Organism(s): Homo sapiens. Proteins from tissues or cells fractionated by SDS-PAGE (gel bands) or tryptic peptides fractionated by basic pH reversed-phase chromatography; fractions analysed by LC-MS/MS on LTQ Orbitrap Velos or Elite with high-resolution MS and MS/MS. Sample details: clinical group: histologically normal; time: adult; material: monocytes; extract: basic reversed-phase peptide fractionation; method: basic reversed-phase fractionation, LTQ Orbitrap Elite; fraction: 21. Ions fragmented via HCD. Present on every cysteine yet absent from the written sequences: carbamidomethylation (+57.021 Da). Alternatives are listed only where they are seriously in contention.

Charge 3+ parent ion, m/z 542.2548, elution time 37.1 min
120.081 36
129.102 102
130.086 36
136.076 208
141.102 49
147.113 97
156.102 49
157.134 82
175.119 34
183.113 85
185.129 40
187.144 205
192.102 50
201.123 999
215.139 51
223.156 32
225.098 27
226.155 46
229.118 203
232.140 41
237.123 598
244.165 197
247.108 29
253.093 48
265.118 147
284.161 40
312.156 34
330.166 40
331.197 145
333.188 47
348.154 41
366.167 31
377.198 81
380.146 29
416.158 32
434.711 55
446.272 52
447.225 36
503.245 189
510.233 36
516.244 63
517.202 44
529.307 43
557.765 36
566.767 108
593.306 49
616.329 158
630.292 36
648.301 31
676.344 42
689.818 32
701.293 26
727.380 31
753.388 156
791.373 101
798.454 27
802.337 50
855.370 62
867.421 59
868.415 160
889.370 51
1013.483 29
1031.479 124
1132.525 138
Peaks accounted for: 129.102 y1-18 | 130.086 y1-17 | 136.076 immonium Y | 147.113 y1 | 187.144 LT-28 internal | 201.123 a2 | 215.139 LT internal | 225.098 DH-28 internal | 226.155 y2-18 | 229.118 b2 | 237.123 TY-28 internal | 244.165 y2 | 247.108 TY-18 internal | 253.093 DH internal | 265.118 TY internal | 312.156 b3-18 | 330.166 b3 | 331.197 y3 | 348.154 TYT-18 internal | 366.167 TYT internal | 377.198 y7^2+ | 380.146 TYD internal | 416.158 YDH internal | 434.711 y8^2+ | 503.245 y5 | 516.244 y9^2+ | 517.202 TYDH internal | 557.765 y10-18^2+ | 566.767 y10^2+ | 616.329 y6 | 648.301 y11^2+ | 689.818 y12-18^2+ | 753.388 y7 | 868.415 y8 | 1031.479 y9 | 1132.525 y10
Suggested sequence: DLTYTYDHLGDSPK (confident)
Matched intensity: 78%; Bonds covered: 11 of 13; Stretches of unproven order: D1-L2, G10-D11